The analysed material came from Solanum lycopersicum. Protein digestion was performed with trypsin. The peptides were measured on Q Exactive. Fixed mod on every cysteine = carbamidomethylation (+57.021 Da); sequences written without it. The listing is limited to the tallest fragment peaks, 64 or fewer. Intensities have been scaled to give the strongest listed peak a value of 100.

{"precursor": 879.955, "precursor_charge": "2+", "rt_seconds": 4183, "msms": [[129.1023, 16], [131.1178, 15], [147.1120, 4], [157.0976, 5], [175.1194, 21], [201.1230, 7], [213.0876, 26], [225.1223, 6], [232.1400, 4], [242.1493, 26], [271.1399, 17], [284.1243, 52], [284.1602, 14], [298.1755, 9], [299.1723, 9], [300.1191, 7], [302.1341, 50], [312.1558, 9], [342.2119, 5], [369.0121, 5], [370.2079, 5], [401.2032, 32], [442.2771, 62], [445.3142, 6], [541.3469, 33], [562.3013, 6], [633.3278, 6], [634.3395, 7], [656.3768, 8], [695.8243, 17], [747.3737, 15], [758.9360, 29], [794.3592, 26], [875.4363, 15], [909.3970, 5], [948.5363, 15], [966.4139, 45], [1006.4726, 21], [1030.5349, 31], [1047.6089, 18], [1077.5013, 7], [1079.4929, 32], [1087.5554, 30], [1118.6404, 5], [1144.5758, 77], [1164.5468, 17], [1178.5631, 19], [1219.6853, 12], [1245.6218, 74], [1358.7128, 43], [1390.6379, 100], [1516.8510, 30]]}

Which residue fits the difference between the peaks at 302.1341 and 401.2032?
With a residue mass of 99.0684, valine (V) matches the gap of 99.0691.

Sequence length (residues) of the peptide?
Peptide length = 17 residues.

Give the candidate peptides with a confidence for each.
1. DSVVLTGGPNYDVPLGR [0.99]

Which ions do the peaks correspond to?
y11 (1144.5758), y12 (1245.6218), y4 (442.2771), b3-18 (284.1243), b3 (302.1341), y13 (1358.7128), y5 (541.3469), b4 (401.2032), y9 (1030.5349), y10 (1087.5554), y1 (175.1194), int DVP (312.1558), y6 (656.3768), y2 (232.1400)
Another precursor seems to contribute: AAVGAPDVLGDCPFSQR (2+, m/z 880.43): b3 (242.1493), b4 (299.1723), b5 (370.2079), y6 (794.3592), y8 (966.4139), y9 (1079.4929), y10 (1178.5631), y12 (1390.6379)